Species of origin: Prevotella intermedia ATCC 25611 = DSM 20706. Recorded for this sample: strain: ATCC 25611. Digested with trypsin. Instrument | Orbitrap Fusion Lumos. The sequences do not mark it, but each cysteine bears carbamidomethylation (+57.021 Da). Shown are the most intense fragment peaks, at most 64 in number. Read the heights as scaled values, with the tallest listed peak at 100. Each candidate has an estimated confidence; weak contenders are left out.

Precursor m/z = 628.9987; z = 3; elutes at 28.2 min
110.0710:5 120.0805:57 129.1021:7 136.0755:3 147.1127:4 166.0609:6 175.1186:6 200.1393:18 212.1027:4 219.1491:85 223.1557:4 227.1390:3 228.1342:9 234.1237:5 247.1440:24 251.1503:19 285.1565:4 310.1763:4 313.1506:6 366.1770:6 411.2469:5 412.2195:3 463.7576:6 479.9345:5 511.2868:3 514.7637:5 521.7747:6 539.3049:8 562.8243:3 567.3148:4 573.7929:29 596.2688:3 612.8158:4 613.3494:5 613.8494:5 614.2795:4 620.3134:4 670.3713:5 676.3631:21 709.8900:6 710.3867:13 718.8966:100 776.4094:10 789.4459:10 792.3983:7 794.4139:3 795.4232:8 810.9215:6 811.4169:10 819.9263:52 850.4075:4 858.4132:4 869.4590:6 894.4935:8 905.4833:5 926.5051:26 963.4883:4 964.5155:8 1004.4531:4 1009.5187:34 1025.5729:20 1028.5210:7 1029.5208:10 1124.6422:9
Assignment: FVSDPNTVVHLHQHVR 99%
Mods: none; Formula: C84H129N27O23; Error: -0.6 ppm; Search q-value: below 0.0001
Explained peaks:
110.0710 5 immonium H
120.0805 57 immonium F
129.1021 7 unassigned
136.0755 3 unassigned
147.1127 4 unassigned
166.0609 6 unassigned
175.1186 6 y1
200.1393 18 unassigned
212.1027 4 int(PN)
219.1491 85 a2
223.1557 4 int(HL-CO)
227.1390 3 unassigned
228.1342 9 unassigned
234.1237 5 unassigned
247.1440 24 b2
251.1503 19 int(HL)
285.1565 4 unassigned
310.1763 4 unassigned
313.1506 6 int(PNT)
366.1770 6 unassigned
411.2469 5 y3
412.2195 3 int(PNTV)
463.7576 6 y7^2
479.9345 5 unassigned
511.2868 3 int(PNTVV)
514.7637 5 unassigned
521.7747 6 unassigned
539.3049 8 y4
562.8243 3 y9^2
567.3148 4 unassigned
573.7929 29 unassigned
596.2688 3 unassigned
612.8158 4 unassigned
613.3494 5 y10^2
613.8494 5 y10^2 isotope
614.2795 4 unassigned
620.3134 4 unassigned
670.3713 5 y11^2
676.3631 21 y5
709.8900 6 y12-H2O^2
710.3867 13 y12-NH3^2
718.8966 100 y12^2
776.4094 10 y13^2
789.4459 10 y6
792.3983 7 unassigned
794.4139 3 unassigned
795.4232 8 unassigned
810.9215 6 y14-H2O^2
811.4169 10 y14-NH3^2
819.9263 52 y14^2
850.4075 4 unassigned
858.4132 4 unassigned
869.4590 6 y15^2
894.4935 8 unassigned
905.4833 5 unassigned
926.5051 26 y7
963.4883 4 unassigned
964.5155 8 unassigned
1004.4531 4 unassigned
1009.5187 34 unassigned
1025.5729 20 y8
1028.5210 7 unassigned
1029.5208 10 unassigned
1124.6422 9 y9